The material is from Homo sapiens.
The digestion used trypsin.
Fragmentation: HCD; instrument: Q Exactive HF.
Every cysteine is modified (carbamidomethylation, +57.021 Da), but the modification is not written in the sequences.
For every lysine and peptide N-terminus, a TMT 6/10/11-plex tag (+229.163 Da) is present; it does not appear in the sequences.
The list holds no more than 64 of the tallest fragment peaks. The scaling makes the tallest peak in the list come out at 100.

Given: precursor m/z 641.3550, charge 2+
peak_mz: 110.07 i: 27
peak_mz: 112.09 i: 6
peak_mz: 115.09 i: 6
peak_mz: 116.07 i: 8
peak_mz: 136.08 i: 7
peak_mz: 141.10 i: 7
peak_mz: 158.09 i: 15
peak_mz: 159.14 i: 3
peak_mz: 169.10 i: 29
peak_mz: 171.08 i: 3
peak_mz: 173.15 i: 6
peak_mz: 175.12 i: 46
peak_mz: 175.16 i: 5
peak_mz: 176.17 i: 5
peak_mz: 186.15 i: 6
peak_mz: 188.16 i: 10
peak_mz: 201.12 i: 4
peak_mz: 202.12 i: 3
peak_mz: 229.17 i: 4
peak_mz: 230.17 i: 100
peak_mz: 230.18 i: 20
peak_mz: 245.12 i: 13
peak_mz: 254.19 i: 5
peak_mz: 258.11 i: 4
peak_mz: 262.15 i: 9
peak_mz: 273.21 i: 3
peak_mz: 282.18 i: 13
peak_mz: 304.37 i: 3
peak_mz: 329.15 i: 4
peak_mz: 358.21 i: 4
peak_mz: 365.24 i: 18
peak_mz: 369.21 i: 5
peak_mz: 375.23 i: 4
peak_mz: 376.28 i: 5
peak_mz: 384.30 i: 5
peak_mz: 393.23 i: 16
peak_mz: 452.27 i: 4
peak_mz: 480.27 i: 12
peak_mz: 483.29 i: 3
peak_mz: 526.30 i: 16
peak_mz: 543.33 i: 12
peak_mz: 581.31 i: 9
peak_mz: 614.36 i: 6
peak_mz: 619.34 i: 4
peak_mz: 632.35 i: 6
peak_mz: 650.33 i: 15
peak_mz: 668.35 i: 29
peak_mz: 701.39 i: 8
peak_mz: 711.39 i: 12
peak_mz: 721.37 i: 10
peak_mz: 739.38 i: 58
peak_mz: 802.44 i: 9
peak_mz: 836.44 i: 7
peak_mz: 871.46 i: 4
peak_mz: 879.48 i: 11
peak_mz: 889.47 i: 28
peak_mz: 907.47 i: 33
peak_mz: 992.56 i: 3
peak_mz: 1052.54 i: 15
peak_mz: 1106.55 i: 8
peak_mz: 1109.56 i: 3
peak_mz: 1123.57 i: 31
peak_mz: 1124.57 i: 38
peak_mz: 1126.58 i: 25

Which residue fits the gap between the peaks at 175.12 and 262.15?
A gap of 87.03 fits serine (S), residue mass 87.03.

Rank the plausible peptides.
YSTSAPAISR (high)

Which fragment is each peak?
175.12 y1, 262.15 y2, 375.23 y3, 543.33 y5, 614.36 y6, 701.39 y7, 802.44 y8, 889.47 y9, 393.23 b1, 480.27 b2, 581.31 b3, 668.35 b4, 739.38 b5, 836.44 b6, 907.47 b7, 158.09 y1-NH3, 245.12 y2-NH3, 358.21 y3-NH3, 526.30 y5-NH3, 871.46 y9-H2O, 650.33 b4-H2O, 721.37 b5-H2O, 365.24 a1, 452.27 a2, 711.39 a5, 879.48 a7, 632.35 precursor-H2O^2, 141.10 int(AP-CO), 169.10 int(AP), 201.12 int(IS), 282.18 int(PAI), 369.21 int(PAIS), 112.09 Imm-R-NH3, 136.08 Imm-Y, 230.17 whole tag

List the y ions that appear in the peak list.
y1, y2, y3, y5, y6, y7, y8 and y9.